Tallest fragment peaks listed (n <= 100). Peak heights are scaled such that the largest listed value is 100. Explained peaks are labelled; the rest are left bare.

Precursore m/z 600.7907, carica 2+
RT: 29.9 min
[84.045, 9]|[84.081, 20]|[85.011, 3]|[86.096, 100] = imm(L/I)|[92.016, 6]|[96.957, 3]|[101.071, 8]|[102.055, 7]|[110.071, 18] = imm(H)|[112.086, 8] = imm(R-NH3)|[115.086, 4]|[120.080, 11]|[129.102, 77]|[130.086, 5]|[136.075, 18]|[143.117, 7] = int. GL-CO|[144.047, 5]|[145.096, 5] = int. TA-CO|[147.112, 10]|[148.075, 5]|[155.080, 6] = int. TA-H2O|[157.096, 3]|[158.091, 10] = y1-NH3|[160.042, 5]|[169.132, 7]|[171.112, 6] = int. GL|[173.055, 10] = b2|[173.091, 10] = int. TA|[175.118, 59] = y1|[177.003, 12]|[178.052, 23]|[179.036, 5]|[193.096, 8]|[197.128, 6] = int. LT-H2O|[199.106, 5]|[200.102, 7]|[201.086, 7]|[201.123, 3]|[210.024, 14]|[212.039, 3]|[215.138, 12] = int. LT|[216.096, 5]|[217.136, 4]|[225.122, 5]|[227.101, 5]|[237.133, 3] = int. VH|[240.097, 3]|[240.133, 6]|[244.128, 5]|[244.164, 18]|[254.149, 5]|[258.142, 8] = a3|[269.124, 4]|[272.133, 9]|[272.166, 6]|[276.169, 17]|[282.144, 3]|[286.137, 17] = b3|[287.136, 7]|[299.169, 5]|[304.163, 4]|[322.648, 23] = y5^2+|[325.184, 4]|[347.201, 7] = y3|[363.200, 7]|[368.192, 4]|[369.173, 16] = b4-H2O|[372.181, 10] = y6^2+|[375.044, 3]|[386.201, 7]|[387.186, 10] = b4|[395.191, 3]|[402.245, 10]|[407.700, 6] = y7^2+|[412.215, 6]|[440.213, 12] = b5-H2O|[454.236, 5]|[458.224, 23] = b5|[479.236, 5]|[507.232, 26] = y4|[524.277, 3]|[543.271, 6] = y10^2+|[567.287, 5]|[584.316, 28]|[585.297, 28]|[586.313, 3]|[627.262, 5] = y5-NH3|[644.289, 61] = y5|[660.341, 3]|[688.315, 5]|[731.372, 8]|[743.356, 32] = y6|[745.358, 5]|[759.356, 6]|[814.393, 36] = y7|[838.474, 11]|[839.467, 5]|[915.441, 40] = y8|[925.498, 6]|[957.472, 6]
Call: DGLTAVHC[+57.0215]ATR
Posterior probability: 0.99
Modified residues: carbamidomethylation on C8; Elemental formula: C48H81N17O17S; Calculated mass: 1199.5717 Da; Precursor error: -4.0 ppm; Explained intensity: 51%; Precursor neutral mass: 1199.567 Da

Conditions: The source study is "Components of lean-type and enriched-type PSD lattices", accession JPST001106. Synaptic plasma membrane treated with octylglucoside; chloroform/methanol precipitation; MPEX PTS-soluble and insoluble fractions; reduction, alkylation, trypsin digestion; C18 cleanup; Easy nLC1000 with Q Exactive Plus; Mascot search against rat SwissProt. The proteins had been digested by trypsin. Peptides were fragmented with HCD.